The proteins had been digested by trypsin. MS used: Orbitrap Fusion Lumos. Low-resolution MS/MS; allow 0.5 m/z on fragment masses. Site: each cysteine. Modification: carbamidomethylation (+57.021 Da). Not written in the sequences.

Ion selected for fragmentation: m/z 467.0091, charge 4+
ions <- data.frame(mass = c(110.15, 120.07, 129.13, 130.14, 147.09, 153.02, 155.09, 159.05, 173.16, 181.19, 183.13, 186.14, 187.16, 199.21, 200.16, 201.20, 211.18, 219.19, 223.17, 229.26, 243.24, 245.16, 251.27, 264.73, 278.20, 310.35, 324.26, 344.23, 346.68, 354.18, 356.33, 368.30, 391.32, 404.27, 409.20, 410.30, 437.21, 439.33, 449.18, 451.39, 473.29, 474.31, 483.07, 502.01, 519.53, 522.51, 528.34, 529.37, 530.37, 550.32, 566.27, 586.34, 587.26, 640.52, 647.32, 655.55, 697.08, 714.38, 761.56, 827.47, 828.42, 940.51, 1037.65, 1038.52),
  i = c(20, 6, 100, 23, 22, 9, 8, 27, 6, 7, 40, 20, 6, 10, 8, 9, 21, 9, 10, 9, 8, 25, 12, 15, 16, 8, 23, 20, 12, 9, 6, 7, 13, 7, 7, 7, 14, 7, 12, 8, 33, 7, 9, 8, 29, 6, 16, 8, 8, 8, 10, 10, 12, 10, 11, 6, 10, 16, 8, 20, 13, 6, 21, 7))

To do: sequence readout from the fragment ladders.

Precursor: m/z 467.0091; charge: 4+; neutral mass: 1864.007 Da.

y series from the C-terminal end, starting value H2O + H+ (19.018):
y1 147.09: +128.07 = K/Q
y2 278.20: +131.11 = M
y3 391.32: +113.12 = L/I
y4 528.34: +137.02 = H
y5 714.38: +186.04 = W
y6 827.47: +113.09 = L/I
y7 940.51: +113.04 = L/I
y8 1037.65: +97.14 = P
Subtract the last y ion from the whole peptide (MH+): 827.36 = a stretch of undetermined residues

b fragments, read from the N-terminus, starting with one proton (1.007):
b2 245.16: +244.15 = maybe D + E, or F + P, or L/I + M, or M(+15.99) + P; order not shown
b3 344.23: +99.07 = V
b4 473.29: +129.06 = E
b5 586.34: +113.05 = L/I

Joining the ladders at b 586.34 and y 1037.65: 242.03 = maybe E + L/I, or K/Q + N; order not shown

So far the sequence reads (244.15 Da)VEL(242.03 Da)PLLWHLM(K/Q), with masses in place of the unread parts. Mass does not tell L from I, so L stands for either.

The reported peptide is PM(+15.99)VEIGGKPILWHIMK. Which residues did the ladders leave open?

The gap of 244.15 is PM(+15.99), calculated 244.088.
The gap of 242.03 is GGK, calculated 242.138.
Calculated mass 1864.010 Da; observed 1864.007 Da.

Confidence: very high
Peak labels: 110.15 (immonium H), 129.13 (y1-18), 147.09 (y1), 159.05 (immonium W), 245.16 (b2), 264.73 (y4(2+)), 278.20 (y2), 344.23 (b3), 391.32 (y3), 473.29 (b4), 474.31 (b4 isotope), 519.53 (y8(2+)), 528.34 (y4), 529.37 (y4 isotope), 586.34 (b5), 640.52 (y11(2+)), 697.08 (y12(2+)), 714.38 (y5), 761.56 (y13(2+)), 827.47 (y6), 940.51 (y7), 1037.65 (y8)